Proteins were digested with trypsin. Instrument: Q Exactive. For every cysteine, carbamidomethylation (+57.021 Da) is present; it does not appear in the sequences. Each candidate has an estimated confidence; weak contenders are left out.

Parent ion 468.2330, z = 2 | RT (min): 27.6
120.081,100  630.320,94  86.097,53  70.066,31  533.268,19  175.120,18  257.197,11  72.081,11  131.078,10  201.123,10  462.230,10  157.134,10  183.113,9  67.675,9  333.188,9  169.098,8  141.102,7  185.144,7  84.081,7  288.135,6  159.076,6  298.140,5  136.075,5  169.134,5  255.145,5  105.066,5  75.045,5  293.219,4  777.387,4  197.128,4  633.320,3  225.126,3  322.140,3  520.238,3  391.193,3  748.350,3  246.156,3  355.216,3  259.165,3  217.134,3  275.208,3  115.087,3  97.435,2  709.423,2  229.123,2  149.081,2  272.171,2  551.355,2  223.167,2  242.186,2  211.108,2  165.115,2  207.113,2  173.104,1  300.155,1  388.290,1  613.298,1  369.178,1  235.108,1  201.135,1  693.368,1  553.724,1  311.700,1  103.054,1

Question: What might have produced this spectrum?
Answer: ASFPAESAR
Confidence in the match: 99%
Competing matches: none close

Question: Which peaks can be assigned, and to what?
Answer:
| m/z | ion |
|---|---|
| 120.08 | imm(F) |
| 630.32 | y6 |
| 70.07 | imm(P) |
| 533.27 | y5 |
| 175.12 | y1 |
| 462.23 | y4 |
| 333.19 | y3 |
| 169.10 | int. PA |
| 141.10 | int. PA-CO |
| 288.14 | b3-H2O |
| 159.08 | b2 |
| 298.14 | int. PAE |
| 777.39 | y7 |
| 246.16 | y2 |
| 207.11 | int. SF-CO |
| 613.30 | y6-NH3 |
| 235.11 | int. SF |
Further peaks fit a co-eluting peptide: IADIESER, charge 2, m/z 466.74; its peaks: b3 300.16, y3 391.19, y4 520.24, y5 633.32, y6 748.35